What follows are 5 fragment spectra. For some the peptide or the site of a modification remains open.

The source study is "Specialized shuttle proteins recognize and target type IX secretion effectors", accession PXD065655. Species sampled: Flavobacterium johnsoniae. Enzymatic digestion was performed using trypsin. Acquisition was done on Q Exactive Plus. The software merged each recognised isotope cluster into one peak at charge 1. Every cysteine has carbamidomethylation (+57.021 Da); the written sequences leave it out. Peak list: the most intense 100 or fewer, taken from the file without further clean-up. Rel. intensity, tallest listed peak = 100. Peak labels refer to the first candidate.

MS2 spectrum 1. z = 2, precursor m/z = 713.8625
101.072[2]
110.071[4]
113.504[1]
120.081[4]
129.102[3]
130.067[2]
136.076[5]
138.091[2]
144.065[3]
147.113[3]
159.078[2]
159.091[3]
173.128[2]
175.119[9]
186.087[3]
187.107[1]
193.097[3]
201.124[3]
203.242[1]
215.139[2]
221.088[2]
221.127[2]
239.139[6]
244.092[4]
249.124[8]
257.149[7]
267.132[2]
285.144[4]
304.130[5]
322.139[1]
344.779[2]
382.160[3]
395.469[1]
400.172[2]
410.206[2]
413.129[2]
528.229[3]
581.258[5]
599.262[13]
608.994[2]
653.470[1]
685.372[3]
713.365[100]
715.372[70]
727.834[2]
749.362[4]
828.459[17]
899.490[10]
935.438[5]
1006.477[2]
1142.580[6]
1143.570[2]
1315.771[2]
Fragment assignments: immonium Q (101.07) | a1+ (144.07) | internal-AS (159.08) | y1+ (175.12) | internal-SV (187.11) | internal-DQ (244.09) | a2+ (257.15) | b2-H2O+ (267.13) | b2+ (285.14) | b3-H2O+ (382.16) | b3+ (400.17) | b4+ (528.23) | b5-H2O+ (581.26) | b5+ (599.26) | y8+ (828.46) | y9+ (899.49) | b10-H2O+ (1006.48) | y11+ (1142.58)
Top hit: [+42.0106]-EIDQALPGASVER, probability 0.25
Precursor neutral mass: 1425.710 Da

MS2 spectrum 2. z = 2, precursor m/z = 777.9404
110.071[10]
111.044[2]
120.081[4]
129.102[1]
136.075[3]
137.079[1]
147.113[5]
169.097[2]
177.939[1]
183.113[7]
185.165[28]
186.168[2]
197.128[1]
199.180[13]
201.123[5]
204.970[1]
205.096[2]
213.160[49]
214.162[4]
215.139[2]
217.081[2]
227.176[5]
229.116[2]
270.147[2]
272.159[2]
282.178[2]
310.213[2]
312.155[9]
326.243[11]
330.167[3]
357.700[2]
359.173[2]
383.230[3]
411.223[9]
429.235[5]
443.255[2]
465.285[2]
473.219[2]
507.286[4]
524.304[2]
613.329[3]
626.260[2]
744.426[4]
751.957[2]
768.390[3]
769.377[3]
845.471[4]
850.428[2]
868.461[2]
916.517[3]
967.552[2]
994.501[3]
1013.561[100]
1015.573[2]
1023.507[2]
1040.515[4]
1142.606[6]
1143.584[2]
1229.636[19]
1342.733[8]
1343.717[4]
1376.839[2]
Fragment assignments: y1-H2O+ (129.10) | y1+ (147.11) | internal-PA (169.10) | internal-LS-H2O (183.11) | a2+ (185.17) | a2+ 13C (186.17) | internal-TI-H2O (197.13) | internal-IL-CO (199.18) | internal-LS (201.12) | b2+ (213.16) | b2+ 13C (214.16) | internal-TI (215.14) | internal-SE (217.08) | internal-IL (227.18) | internal-PAT (270.15) | internal-LSE-H2O (312.16) | b3+ (326.24) | internal-LSE (330.17) | internal-PATI (383.23) | y10++ (507.29) | b5-H2O+ (524.30) | y6-H2O+ (613.33) | y7+ (744.43) | y8+ (845.47) | y9+ (916.52) | y10+ (1013.56) | y11+ (1142.61) | y12+ (1229.64) | y13+ (1342.73)
Top hit: VILSEPATIT[+27.9949]NAAVK, probability 0.80
Precursor neutral mass: 1553.866 Da

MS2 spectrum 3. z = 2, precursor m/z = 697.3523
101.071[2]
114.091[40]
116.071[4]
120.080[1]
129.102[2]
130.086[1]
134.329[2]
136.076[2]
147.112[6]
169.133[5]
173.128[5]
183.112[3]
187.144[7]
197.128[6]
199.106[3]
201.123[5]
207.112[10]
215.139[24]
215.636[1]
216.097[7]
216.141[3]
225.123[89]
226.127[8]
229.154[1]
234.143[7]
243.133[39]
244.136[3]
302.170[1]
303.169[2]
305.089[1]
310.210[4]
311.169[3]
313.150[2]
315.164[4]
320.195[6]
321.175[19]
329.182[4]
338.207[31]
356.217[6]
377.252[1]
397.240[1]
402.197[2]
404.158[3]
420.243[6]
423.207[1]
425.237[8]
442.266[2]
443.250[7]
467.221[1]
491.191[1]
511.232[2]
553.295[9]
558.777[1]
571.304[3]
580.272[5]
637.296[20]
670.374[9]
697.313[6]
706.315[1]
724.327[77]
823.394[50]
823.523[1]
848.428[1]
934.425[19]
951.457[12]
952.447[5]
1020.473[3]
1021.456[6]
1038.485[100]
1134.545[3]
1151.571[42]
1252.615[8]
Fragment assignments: immonium Q (101.07) | a1+ (114.09) | y1-H2O+ (129.10) | y1-NH3+ (130.09) | y1+ (147.11) | internal-IS-CO (173.13) | internal-IS-H2O (183.11) | internal-IS (201.12) | a2+ (215.14) | internal-SQ (216.10) | a2+ 13C (216.14) | b2-H2O+ (225.12) | b2-H2O+ 13C (226.13) | y2+ (234.14) | b2+ (243.13) | b2+ 13C (244.14) | internal-TIS (302.17) | y3-H2O+ (303.17) | internal-SGC (305.09) | internal-ISQ-H2O (311.17) | internal-SQV (315.16) | y3+ (321.18) | internal-ISQ (329.18) | b3-H2O+ (338.21) | b3+ (356.22) | internal-SQVS (402.20) | internal-VSGC (404.16) | y4+ (420.24) | b4-H2O+ (425.24) | b4+ (443.25) | y9-H2O++ (467.22) | y10-NH3++ (511.23) | b5-H2O+ (553.30) | b5+ (571.30) | y5+ (580.27) | y6+ (637.30) | b6+ (670.37) | y7-H2O+ (706.32) | y7+ (724.33) | y8+ (823.39) | y9-NH3+ (934.43) | y9+ (951.46) | y10-H2O+ (1020.47) | y10-NH3+ (1021.46) | y10+ (1038.49) | y11-NH3+ (1134.55) | y11+ (1151.57) | y12+ (1252.62)
Top hit: [+42.0106]-VTISQVSGCVSSK, probability 0.85
Precursor error: -1.3 ppm | Precursor neutral mass: 1392.690 Da

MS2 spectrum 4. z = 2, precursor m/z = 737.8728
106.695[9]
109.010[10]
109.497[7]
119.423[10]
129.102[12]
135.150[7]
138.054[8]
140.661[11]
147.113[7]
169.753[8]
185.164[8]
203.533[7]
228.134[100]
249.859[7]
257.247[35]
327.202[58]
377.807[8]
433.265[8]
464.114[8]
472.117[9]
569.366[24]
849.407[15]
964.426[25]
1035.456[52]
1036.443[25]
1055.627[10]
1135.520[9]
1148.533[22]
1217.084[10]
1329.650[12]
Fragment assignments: y1-H2O+ (129.10) | y1+ (147.11) | b2+ (228.13) | b3+ (327.20) | y9+ (964.43) | y10+ (1035.46) | y11+ (1148.53)
Top hit: LNVIAN[+0.9840]GEDTSVNK, probability 0.90
Precursor error: -0.0 ppm | Precursor neutral mass: 1473.731 Da

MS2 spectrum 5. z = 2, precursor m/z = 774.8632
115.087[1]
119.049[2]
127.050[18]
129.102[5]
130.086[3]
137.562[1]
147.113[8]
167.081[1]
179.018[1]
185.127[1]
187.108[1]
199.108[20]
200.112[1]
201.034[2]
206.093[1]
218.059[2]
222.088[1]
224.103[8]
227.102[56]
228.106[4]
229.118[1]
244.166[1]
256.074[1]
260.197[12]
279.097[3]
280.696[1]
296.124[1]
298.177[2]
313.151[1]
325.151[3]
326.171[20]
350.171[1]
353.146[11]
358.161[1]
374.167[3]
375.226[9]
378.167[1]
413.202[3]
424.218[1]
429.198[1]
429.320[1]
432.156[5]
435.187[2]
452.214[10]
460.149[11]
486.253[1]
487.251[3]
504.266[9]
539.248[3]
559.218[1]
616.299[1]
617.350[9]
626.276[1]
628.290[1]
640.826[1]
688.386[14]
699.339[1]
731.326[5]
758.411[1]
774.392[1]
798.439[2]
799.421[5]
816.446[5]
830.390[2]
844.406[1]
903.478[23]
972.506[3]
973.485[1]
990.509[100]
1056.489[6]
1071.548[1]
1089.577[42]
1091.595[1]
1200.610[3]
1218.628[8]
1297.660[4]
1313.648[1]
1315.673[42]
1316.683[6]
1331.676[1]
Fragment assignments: y1-H2O+ (129.10) | y1-NH3+ (130.09) | y1+ (147.11) | internal-AL (185.13) | internal-VS (187.11) | b2+ (218.06) | internal-EV (229.12) | y2+ (260.20) | internal-LED (358.16) | internal-SSQA (374.17) | y3+ (375.23) | internal-P[+15.9949]EVS (429.20) | a4+ (432.16) | b4+ (460.15) | y4-H2O+ (486.25) | y4+ (504.27) | b5+ (559.22) | y5+ (617.35) | y6+ (688.39) | y7-H2O+ (798.44) | y7-NH3+ (799.42) | y7+ (816.45) | y8+ (903.48) | y9-H2O+ (972.51) | y9-NH3+ (973.49) | y9+ (990.51) | y10+ (1089.58) | y11-H2O+ (1200.61) | y11+ (1218.63) | y12-H2O+ (1313.65) | y12+ (1331.68)
Top hit: GCP[+15.9949]EVSSQALEDLK, probability 0.90
Precursor error: -1.2 ppm | Precursor neutral mass: 1547.712 Da